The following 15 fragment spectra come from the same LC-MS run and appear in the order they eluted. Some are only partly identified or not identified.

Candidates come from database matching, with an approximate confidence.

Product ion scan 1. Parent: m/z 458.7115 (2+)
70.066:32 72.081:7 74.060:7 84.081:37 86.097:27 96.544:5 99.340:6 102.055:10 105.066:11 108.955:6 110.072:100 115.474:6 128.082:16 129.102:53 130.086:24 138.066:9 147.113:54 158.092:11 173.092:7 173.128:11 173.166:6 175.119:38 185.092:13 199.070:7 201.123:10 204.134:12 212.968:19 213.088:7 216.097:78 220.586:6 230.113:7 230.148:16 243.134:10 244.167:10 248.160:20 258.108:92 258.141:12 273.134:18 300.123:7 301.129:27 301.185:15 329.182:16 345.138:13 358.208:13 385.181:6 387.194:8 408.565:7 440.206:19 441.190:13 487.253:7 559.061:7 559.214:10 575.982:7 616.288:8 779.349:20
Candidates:
#1 HYEEGPGK (confidence 99%)
Fragment assignments:
- 70.066: imm P
- 84.081: imm K-NH3
- 102.055: imm E
- 110.072: imm H
- 129.102: y1-H2O
- 130.086: y1-NH3
- 147.113: y1
- 204.134: y2
- 273.134: a2
- 301.129: b2
- 301.185: y3
- 358.208: y4
- 487.253: y5
- 559.214: b4
- 616.288: y6
- 779.349: y7

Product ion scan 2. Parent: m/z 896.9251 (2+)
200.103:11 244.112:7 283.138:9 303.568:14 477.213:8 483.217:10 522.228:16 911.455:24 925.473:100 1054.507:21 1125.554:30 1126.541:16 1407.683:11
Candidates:
#1 AQEGPGQAEPPAAAAE(+14.02)ER (confidence 15%)
#2 AQEGPGQAEPPAAAAEE(+14.02)R (confidence 15%)
#3 anything else (confidence 70%)
Fragment assignments (first sequence):
- 200.103: b2
- 283.138: int PGQ
- 483.217: b5
- 522.228: b6-H2O
- 925.473: y9
- 1054.507: y10
- 1125.554: y11
- 1407.683: y14

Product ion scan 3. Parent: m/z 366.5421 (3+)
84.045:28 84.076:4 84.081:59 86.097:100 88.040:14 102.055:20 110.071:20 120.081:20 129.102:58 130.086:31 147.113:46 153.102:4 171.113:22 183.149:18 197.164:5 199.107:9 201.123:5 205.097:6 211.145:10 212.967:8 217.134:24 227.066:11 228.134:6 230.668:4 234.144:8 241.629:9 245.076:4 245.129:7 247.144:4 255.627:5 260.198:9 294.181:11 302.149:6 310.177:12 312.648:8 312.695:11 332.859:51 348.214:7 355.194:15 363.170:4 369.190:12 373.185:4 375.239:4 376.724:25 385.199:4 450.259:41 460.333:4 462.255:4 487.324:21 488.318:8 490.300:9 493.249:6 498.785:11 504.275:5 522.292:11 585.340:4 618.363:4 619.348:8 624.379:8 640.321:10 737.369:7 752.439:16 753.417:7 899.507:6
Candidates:
#1 TPFGAHGGLLK (confidence 75%)
#2 anything else (confidence 25%)
Fragment assignments:
- 84.081: imm K-NH3
- 86.097: imm L/I
- 110.071: imm H
- 120.081: imm F
- 129.102: y1-H2O
- 130.086: y1-NH3
- 147.113: y1
- 171.113: a2
- 199.107: b2
- 205.097: int FG
- 217.134: int PF-CO
- 228.134: int GGL
- 245.129: int PF
- 260.198: y2
- 302.149: int PFG
- 312.695: y6++
- 332.859: y10+++
- 348.214: y7++
- 363.170: b8++
- 373.185: int PFGA
- 376.724: y8++
- 450.259: y9++
- 487.324: y5
- 498.785: y10++
- 624.379: y6
- 752.439: y8
- 899.507: y9

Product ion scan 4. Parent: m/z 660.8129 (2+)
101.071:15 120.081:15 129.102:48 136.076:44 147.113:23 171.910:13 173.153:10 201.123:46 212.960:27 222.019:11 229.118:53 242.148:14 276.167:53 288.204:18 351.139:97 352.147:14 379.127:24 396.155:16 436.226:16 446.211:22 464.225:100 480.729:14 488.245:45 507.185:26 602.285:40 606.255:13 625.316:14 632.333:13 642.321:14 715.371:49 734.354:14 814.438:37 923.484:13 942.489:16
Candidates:
#1 NC(+47.98)LQVLNPDTR (confidence 85%)
#2 anything else (confidence 15%)
Fragment assignments:
- 101.071: imm Q
- 242.148: int LQ
- 276.167: y2
- 379.127: b3
- 488.245: y4
- 507.185: b4
- 602.285: y5
- 606.255: b5
- 715.371: y6
- 814.438: y7
- 942.489: y8

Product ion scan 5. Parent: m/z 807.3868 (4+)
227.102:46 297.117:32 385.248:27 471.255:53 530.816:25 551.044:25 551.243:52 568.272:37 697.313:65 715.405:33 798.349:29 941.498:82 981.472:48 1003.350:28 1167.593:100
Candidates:
#1 EANPGVPEVENQPPAGC(+71.04)NPSPEPEGSSVPLR as its M+1 isotope (confidence 55%)
#2 anything else (confidence 45%)
Fragment assignments:
- 227.102: int PE
- 297.117: b3-H2O
- 471.255: y9++
- 551.243: b6-NH3
- 568.272: b6
- 697.313: int PEVENQ
- 715.405: y7
- 941.498: y9
- 981.472: y19++
- 1167.593: y11

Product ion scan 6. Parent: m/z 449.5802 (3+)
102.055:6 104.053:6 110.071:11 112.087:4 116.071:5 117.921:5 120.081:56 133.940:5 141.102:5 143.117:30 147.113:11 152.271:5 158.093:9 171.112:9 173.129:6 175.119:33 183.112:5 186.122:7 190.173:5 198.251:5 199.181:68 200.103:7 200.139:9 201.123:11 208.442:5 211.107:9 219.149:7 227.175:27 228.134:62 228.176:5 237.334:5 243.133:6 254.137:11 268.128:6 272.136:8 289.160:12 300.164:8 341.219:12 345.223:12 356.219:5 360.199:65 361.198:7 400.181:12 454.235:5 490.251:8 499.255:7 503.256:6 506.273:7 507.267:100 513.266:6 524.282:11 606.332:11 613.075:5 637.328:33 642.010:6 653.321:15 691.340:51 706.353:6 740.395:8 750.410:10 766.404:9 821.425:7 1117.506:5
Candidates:
#1 LNIPSTNVFANR as its M+1 isotope (confidence 99%)
Fragment assignments:
- 112.087: imm R-NH3
- 120.081: imm F
- 158.093: y1-NH3
- 175.119: y1
- 200.139: a2
- 211.107: b2-NH3
- 228.134: b2
- 254.137: y4++
- 272.136: y2-NH3
- 289.160: y2
- 341.219: b3
- 360.199: y3
- 400.181: int PSTN
- 503.256: y9++
- 507.267: y4
- 606.332: y5
- 740.395: b7
- 821.425: y7

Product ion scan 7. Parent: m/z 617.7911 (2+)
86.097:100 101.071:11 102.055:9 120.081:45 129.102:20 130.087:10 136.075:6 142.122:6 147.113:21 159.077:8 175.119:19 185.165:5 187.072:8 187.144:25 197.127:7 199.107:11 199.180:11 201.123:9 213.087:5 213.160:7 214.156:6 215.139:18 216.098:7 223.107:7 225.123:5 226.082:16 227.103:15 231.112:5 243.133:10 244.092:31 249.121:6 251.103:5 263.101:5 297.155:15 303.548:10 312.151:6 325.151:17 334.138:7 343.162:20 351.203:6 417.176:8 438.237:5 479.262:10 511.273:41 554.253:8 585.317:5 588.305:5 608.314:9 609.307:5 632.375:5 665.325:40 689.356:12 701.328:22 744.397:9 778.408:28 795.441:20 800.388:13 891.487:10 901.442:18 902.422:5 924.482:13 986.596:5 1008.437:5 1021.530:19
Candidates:
#1 DAFTVFYSER (confidence 90%)
Fragment assignments:
- 102.055: imm E
- 120.081: imm F
- 136.075: imm Y
- 159.077: a2
- 175.119: y1
- 187.072: b2
- 334.138: b3
- 417.176: b4-H2O
- 554.253: y4
- 701.328: y5
- 800.388: y6
- 901.442: y7

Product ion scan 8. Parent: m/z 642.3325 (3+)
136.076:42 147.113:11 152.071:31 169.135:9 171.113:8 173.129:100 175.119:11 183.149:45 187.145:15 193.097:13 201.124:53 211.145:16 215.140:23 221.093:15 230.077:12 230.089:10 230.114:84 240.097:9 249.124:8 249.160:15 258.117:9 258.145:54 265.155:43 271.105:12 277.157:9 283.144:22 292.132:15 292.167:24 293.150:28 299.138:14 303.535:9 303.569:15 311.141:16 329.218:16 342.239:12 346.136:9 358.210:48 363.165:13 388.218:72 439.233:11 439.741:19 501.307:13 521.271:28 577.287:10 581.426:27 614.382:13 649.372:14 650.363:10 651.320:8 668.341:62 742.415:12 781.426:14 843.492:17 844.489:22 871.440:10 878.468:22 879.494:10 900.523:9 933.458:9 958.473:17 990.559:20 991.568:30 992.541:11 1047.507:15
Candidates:
#1 SLGVGYAAVDNPIFYKPN (confidence 99%)
Fragment assignments:
- 136.076: imm Y
- 171.113: int LG
- 173.129: a2
- 183.149: int PI-CO
- 193.097: int GY-CO
- 201.124: b2
- 211.145: int PI
- 221.093: int GY
- 230.077: int DN
- 230.114: y2
- 258.145: b3
- 283.144: int FY-CO
- 292.132: int GYA
- 292.167: int YK
- 311.141: int FY
- 358.210: y3
- 363.165: int GYAA
- 439.233: int FYK
- 439.741: y7++
- 521.271: y4
- 649.372: int PIFYK
- 651.320: y5-NH3
- 668.341: y5
- 781.426: y6
- 878.468: y7
- 933.458: b10
- 1047.507: b11

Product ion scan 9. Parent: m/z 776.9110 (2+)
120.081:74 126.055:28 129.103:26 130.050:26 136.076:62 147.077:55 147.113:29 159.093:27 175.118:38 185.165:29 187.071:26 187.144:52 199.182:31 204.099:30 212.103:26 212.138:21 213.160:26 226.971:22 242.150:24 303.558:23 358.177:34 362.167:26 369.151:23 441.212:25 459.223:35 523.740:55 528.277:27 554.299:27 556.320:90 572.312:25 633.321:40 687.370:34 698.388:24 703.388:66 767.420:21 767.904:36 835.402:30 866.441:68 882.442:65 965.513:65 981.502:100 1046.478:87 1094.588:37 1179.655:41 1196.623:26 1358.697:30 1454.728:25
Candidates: no peptide assigned

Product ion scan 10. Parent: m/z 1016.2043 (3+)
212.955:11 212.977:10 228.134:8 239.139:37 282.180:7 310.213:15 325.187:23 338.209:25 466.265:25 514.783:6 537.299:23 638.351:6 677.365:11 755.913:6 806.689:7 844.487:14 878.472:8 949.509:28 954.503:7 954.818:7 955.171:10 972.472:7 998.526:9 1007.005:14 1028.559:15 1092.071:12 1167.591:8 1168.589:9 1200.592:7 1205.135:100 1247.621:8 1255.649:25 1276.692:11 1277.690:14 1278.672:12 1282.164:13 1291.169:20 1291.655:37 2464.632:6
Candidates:
#1 (+27.99)-LPVQATPEGLDAAFVGVPLDIGTSNRPGAR (confidence 40%)
#2 anything else (confidence 60%)
Fragment assignments:
- 228.134: int VQ
- 239.139: b2
- 310.213: a3
- 325.187: int PVQ
- 338.209: b3
- 466.265: b4
- 514.783: y10++
- 537.299: b5
- 638.351: b6
- 677.365: y13++
- 878.472: y17++
- 949.509: y19++
- 998.526: y20-NH3++
- 1028.559: y10
- 1092.071: y22++
- 1205.135: y24++
- 1255.649: y25++
- 1282.164: y26-H2O++
- 1291.169: y26++
- 1291.655: b13

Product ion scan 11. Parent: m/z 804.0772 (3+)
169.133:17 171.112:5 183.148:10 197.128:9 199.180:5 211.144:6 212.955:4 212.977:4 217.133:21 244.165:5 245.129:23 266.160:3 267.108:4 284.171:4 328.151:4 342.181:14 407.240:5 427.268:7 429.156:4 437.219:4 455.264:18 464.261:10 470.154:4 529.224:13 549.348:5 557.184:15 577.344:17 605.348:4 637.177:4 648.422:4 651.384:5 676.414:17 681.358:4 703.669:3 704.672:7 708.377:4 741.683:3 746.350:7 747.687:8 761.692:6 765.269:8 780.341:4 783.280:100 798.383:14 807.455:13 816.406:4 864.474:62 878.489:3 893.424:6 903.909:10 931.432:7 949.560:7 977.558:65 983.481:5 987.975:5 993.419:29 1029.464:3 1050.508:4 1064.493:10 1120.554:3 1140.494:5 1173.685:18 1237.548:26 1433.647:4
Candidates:
#1 AVVHGIVMGIPVPFPIPESDGC(+47.98)K (confidence 85%)
#2 anything else (confidence 15%)
Fragment assignments:
- 169.133: int PV-CO
- 171.112: b2
- 183.148: int IP-CO
- 197.128: int PV
- 211.144: int IP
- 217.133: int PF-CO
- 245.129: int PF
- 342.181: int PFP
- 407.240: b4
- 455.264: int PFPI
- 464.261: b5
- 470.154: y4
- 549.348: a6
- 557.184: y5
- 577.344: b6
- 637.177: int PESDGC(+47.98)
- 648.422: a7
- 651.384: int PVPFPI
- 676.414: b7
- 681.358: int PFPIPE
- 765.269: y7-H2O
- 783.280: y7
- 807.455: b8
- 864.474: b9
- 949.560: a10
- 977.558: b10
- 993.419: y9
- 1120.554: y21++
- 1140.494: y10
- 1173.685: b12
- 1237.548: y11
- 1433.647: y13

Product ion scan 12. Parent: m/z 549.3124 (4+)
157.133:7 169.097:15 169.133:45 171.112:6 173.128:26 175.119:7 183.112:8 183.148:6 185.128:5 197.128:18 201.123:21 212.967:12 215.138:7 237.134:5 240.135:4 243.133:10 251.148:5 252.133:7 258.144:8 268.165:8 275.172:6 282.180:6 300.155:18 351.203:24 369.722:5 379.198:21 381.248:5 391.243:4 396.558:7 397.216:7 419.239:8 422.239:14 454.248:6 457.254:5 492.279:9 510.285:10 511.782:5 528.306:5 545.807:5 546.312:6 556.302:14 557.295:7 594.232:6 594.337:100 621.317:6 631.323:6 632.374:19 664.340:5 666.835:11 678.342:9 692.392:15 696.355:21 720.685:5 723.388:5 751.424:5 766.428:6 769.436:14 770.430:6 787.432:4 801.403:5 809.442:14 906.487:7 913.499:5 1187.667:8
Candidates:
#1 EPAVLEGLPVPALHHPIFQK as its M+2 isotope (confidence 99%)
Fragment assignments:
- 157.133: int AL-CO
- 169.097: int PA
- 169.133: int PV-CO
- 171.112: int AV
- 185.128: int AL
- 197.128: int PV
- 215.138: int LE-CO
- 243.133: int LE
- 251.148: int LH
- 258.144: y2-NH3
- 268.165: y4++
- 275.172: y2
- 282.180: int PAL
- 300.155: int LEG
- 379.198: b4-H2O
- 381.248: int PAVL
- 396.558: y10+++
- 419.239: int PALH
- 422.239: y3
- 492.279: b5-H2O
- 510.285: b5
- 545.807: y9++
- 546.312: y9++ isotope
- 556.302: int PALHH
- 594.337: y10++
- 621.317: b6-H2O
- 632.374: y5
- 678.342: b7-H2O
- 692.392: y12++
- 696.355: b7
- 769.436: y6
- 809.442: b8
- 906.487: b9
- 1187.667: y10

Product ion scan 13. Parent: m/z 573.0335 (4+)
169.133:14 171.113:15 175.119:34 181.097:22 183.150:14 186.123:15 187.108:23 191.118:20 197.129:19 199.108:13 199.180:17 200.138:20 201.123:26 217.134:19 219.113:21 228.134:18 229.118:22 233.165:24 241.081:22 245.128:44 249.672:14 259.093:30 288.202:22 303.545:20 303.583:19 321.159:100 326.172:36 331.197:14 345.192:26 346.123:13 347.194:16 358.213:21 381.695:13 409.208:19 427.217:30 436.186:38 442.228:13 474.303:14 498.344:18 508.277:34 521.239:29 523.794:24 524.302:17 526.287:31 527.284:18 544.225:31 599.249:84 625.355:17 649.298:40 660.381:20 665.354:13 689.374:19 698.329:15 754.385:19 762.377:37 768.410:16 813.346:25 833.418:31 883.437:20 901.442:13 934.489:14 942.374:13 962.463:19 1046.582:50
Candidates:
#1 KFHYLPFLPTTEDVYDC(+71.04)K as its M+2 isotope (confidence 90%)
Fragment assignments:
- 321.159: y2
- 345.192: b5++
- 346.123: int TED
- 358.213: int LPF
- 436.186: y3
- 523.794: b8++
- 544.225: int PTTED
- 599.249: y4
- 689.374: b5
- 813.346: y6
- 1046.582: b8

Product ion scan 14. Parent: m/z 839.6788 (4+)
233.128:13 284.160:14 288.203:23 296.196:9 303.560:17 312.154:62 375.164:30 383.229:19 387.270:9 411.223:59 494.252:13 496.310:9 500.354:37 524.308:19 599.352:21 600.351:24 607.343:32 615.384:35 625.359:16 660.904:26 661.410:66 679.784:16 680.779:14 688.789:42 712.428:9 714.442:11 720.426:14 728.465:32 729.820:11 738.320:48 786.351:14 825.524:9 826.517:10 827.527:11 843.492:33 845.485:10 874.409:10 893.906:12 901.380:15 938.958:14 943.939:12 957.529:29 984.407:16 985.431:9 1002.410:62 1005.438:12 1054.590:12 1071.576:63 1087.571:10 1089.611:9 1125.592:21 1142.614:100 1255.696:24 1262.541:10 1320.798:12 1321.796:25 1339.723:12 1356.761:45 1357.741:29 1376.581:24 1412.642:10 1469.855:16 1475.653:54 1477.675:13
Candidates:
#1 ATM(+15.99)ESHLDTPYNVPDVVITIANNDIDLVIR as its M+1 isotope (confidence 90%)
#2 ATMESH(+15.99)LDTPYNVPDVVITIANNDIDLVIR as its M+1 isotope (confidence 5%)
Fragment assignments (first sequence):
- 288.203: y2
- 312.154: int VPD
- 375.164: int PYN
- 387.270: y3
- 411.223: int VPDV
- 500.354: y4
- 524.308: int PDVVI
- 615.384: y5
- 625.359: int PDVVIT
- 679.784: b12-H2O++
- 688.789: b12++
- 728.465: y6
- 729.820: b13-NH3++
- 738.320: b13++
- 786.351: b7
- 843.492: y7
- 893.906: b16++
- 901.380: b8
- 957.529: y8
- 984.407: b9-H2O
- 1002.410: b9
- 1071.576: y9
- 1125.592: y10-NH3
- 1142.614: y10
- 1255.696: y11
- 1262.541: b11
- 1339.723: y12-NH3
- 1356.761: y12
- 1376.581: b12
- 1469.855: y13
- 1475.653: b13

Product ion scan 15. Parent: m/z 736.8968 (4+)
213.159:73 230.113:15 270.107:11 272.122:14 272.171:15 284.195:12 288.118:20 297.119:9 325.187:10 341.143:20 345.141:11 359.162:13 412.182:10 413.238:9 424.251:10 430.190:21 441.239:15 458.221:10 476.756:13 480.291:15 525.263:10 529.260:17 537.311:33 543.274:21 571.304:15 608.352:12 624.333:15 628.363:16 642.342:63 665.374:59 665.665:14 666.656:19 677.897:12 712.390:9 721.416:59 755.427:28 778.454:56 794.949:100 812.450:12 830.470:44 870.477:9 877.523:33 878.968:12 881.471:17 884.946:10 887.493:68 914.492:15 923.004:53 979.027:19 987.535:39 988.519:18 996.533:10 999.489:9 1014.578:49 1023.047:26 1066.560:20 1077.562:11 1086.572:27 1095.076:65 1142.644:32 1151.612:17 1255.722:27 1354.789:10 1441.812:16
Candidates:
#1 TPPRPQGQRPAPESRGVWIWDRVTR as its M+2 isotope (confidence 25%)
#2 GPVGLAIDFPESKLYWISSKNHTINR as its M+2 isotope (confidence 10%)
#3 anything else (confidence 65%)
Fragment assignments (first sequence):
- 628.363: y5-H2O
- 642.342: b12++
- 878.968: y14++
- 914.492: y15++

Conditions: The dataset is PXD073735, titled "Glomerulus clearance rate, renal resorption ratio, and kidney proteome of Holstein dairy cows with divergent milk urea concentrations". Sample source (organism): Bos taurus. The sample: strain: German Holstein; material: kidney cortex and medulla; medium: total mixed ration, 15% crude protein. Digested with trypsin. MS used: Q Exactive HF.